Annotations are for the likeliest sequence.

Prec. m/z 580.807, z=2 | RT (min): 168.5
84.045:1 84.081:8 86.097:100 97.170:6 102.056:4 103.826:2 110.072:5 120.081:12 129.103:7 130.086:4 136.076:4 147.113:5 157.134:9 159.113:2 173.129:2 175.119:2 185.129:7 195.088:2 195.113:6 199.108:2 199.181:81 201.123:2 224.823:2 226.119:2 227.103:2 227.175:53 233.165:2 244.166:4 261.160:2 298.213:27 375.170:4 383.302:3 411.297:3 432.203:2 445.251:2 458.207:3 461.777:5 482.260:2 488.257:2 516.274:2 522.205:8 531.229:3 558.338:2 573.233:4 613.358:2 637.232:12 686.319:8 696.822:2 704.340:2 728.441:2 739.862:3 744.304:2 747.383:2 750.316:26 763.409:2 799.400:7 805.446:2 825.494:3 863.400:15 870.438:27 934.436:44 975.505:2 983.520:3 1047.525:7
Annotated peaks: 147.113 is y1 +K, 375.170 is y2 +C(nem), 522.205 is y3 +M(ox), 637.232 is y4 +D, 750.316 is y5 +L, 863.400 is y6 +I, 432.203 is y6 2+, 934.436 is y7 +A, 1047.525 is y8 +L, 227.175 is b2 +LL, 298.213 is b3 +A, 411.297 is b4 +I, 129.103 is y1-H2O, 130.086 is y1-NH3, 458.207 is y3-CH4SO, 573.233 is y4-CH4SO, 686.319 is y5-CH4SO, 799.400 is y6-CH4SO, 870.438 is y7-CH4SO, 983.520 is y8-CH4SO, 199.181 is a2, 383.302 is a4, 157.134 is internal-LA-CO, 185.129 is internal-LA, 84.081 is imm(K-NH3), 86.097 is imm(L/I)
Peptide call: LLAILDM(ox)C(nem)K
Reliability: almost certain, 99%
Modified residues: oxidation on M7 and N-ethylmaleimide on C8 | Formula: C51H89N11O15S2 | Calculated monoisotopic mass: 1159.5981 Da | Intensity explained: 81% | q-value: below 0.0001 | Source protein: GH01576p (msk, Q86NK4) | Location: 714-722 | Measured neutral mass: 1159.599 Da | Residues whose order the peaks leave open: none

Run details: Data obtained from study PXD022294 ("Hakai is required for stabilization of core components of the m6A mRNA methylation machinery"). The sample is from Drosophila melanogaster. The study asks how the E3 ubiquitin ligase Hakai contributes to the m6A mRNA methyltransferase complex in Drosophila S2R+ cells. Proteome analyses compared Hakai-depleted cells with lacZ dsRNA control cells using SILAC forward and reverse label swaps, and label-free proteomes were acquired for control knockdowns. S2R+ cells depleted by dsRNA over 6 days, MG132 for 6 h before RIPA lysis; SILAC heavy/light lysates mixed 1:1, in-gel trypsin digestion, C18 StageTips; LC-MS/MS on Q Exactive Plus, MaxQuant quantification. Digest: trypsin. The instrument was Q Exactive Plus, and the fragmentation method was HCD.